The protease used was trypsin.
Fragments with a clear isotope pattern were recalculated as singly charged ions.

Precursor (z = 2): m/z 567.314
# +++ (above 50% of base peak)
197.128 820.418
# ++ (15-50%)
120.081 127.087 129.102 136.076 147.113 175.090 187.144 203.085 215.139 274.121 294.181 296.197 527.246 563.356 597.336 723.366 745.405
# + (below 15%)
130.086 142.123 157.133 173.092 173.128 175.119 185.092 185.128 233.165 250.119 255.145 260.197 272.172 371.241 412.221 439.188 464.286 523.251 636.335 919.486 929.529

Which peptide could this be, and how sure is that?
ITVPSLNDFK
Match confidence: confident, 99%

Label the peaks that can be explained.
147.11 -> y(1)+; 294.18 -> y(2)+; 523.25 -> y(4)+; 636.34 -> y(5)+; 723.37 -> y(6)+; 820.42 -> y(7)+; 919.49 -> y(8)+; 215.14 -> b(2)+; 129.10 -> y(1)-H2O+; 130.09 -> y(1)-NH3+; 197.13 -> b(2)-H2O+; 296.20 -> b(3)-H2O+; 187.14 -> a(2)+; 185.09 -> int(PS); 412.22 -> int(PSLN); 527.25 -> int(PSLND); 120.08 -> imm F

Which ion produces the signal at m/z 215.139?
m/z 215.139 corresponds to b(2)+, i.e. the first 2 residues (IT), charge 1+.

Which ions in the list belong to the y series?
y1, y2, y4, y5, y6, y7 and y8.

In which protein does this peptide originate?
Proline-rich protein PRCC (LOC118281804, A0A9R0DKA4, Spodoptera frugiperda), residues 97 to 106; the same sequence is also encoded elsewhere (other genes: 1).